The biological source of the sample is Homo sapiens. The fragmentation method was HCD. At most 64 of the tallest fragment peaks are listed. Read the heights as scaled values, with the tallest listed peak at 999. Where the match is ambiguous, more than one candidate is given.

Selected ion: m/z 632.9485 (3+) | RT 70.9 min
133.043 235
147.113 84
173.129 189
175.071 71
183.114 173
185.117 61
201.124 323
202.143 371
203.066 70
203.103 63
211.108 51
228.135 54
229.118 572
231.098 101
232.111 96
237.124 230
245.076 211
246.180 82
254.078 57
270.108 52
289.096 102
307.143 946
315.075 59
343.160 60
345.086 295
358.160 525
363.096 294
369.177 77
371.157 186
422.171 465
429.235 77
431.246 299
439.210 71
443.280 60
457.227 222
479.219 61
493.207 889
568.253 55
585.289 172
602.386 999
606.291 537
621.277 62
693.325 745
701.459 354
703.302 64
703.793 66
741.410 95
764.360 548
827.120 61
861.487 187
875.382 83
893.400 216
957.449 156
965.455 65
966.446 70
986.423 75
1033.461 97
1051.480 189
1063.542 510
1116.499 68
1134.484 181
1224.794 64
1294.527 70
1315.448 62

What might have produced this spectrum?
LDEVQC[Carbamidomethyl]TGTEASLADC[Carbamidomethyl]K
P(correct): 99%

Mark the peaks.
133.043 C(cam) immonium; 147.113 y1; 201.124 a2; 203.103 internal TE-CO; 211.108 b2-H2O; 228.135 internal VQ; 229.118 b2; 231.098 internal TE; 245.076 internal DE; 289.096 internal QC[Carbamidomethyl]; 307.143 y2; 358.160 b3; 422.171 y3; 429.235 a4; 457.227 b4; 493.207 y4; 585.289 b5; 606.291 y5; 693.325 y6; 764.360 y7; 893.400 y8; 986.423 b9-H2O; 1033.461 y10-H2O; 1051.480 y10

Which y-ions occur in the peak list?
y1, y2, y3, y4, y5, y6, y7, y8 and y10.

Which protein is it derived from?
Galectin-3-binding protein (LGALS3BP, Q08380), residues 88 to 104.